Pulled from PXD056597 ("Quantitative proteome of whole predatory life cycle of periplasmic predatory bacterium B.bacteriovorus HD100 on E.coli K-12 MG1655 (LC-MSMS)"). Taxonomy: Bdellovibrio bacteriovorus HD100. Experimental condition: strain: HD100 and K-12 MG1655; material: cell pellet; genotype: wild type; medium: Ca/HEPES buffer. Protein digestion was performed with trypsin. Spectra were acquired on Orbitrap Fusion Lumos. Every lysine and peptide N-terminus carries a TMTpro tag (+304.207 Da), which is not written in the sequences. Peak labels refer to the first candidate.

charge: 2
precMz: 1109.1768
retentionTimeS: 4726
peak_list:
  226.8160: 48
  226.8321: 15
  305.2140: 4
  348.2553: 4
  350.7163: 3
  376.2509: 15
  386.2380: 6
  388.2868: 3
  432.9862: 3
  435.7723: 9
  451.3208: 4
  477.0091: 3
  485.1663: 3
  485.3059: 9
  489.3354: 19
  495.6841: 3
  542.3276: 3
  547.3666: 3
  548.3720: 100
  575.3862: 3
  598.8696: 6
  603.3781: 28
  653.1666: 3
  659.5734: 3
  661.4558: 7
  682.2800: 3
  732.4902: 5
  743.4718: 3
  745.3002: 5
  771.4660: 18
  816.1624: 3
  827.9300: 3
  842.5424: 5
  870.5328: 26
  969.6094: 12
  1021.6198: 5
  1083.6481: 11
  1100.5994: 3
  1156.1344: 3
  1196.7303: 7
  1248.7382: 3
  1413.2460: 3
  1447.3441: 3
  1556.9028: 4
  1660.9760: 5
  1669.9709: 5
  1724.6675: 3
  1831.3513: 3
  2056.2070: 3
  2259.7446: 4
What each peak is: y1 +K = 451.3208, y2 +P = 548.3720, y3 +I = 661.4558, y4 +A = 732.4902, y7 +STT = 1021.6198, y9 +NI = 1248.7382, b1 +A = 376.2509, b2 +I = 489.3354, b3 +N = 603.3781, b5 +PA = 771.4660, b6 +V = 870.5328, b7 +V = 969.6094, b8 +N = 1083.6481, b9 +I = 1196.7303, b13 = 1556.9028, b14 +I = 1669.9709, a1 = 348.2553, a3 = 575.3862, a5 = 743.4718, a6 = 842.5424, intact tag = 305.2140
Candidate peptides:
* AINPAVVNISTTAIPK, probability 99%
Mods: only the fixed ones
Elemental formula: C88[13C]14H175N21[15N]4O28
Monoisotopic mass: 2216.3389 Da
Explained intensity: 63%
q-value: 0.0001
Precursor neutral mass: 2216.339 Da